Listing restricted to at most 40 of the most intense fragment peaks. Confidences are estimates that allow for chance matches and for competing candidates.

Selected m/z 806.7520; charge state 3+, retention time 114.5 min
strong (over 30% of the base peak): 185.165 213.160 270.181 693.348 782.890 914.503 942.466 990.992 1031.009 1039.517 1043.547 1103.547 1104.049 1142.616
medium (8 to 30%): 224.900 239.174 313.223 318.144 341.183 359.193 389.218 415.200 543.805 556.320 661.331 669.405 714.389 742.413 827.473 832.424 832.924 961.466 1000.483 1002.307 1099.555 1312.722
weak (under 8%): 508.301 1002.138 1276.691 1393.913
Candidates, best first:
- LVGAPPGYVGYEEGGQLTEAVRR 0.90
PTMs: none
Matched intensity: 61%
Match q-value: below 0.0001
Protein match: Probable chaperone protein ClpB 1 (clpB1, Q8KG79)
Taxon: Chlorobaculum tepidum
Neutral mass: 2417.234 Da
Explained peaks: 543.81 is y10^2+; 782.89 is y14^2+; 832.42 is y15^2+; 942.47 is y17^2+; 990.99 is y18^2+; 1039.52 is y19^2+; 1103.55 is y21^2+; 213.16 is b2; 270.18 is b3; 714.39 is y6-17; 827.47 is y7-17; 1031.01 is y19-17^2+; 185.17 is a2; 318.14 is int. PGY; 415.20 is int. PPGY; 832.92 is y15^2+ isotope; 1104.05 is y21^2+ isotope
Likely also present: LSTGIVESGTLPNGLR (2+, m/z 807.45): 359.19 is b4; 556.32 is y5; 669.41 is y6; 914.50 is y9; 1043.55 is y10; 1142.62 is y11; 1312.72 is y13

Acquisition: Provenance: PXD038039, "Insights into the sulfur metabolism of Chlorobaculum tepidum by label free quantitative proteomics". Biological source: Chlorobaculum tepidum TLS. Sample conditions: material: whole cell lysate; time: 40 hours post incubation. Proteins were digested with trypsin. Fragmented using HCD.